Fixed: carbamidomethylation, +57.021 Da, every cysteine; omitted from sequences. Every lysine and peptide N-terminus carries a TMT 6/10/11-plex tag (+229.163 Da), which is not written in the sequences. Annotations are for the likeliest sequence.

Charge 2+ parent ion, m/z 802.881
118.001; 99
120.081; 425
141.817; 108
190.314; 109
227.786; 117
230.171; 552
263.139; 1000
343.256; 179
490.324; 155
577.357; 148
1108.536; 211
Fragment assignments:
* 263.139 = y2 +PF
* 343.256 = b1 +L
* 490.324 = b2 +F
* 577.357 = b3 +S
* 1108.536 = b7
* 120.081 = imm F
* 230.171 = intact tag
Putative peptide: LFSCQQDFSPF (99%)
Formula: C71[13C]4H106N15[15N]O21S
Theoretical neutral mass: 1603.7544 Da
Bonds covered: 5 of 10
Protein: Homogentisate 1,2-dioxygenase (hgd, Q6P2V4)
Organism: Danio rerio
Measured neutral mass: 1603.747 Da
Peptide ends: one end was not made by the enzyme

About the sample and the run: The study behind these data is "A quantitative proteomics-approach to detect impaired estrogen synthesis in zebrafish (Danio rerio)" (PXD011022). Organism(s): Danio rerio. Conditions of this sample: material: liver; time: 21 days exposure. The protease used was trypsin. For these measurements the instrument was Q Exactive.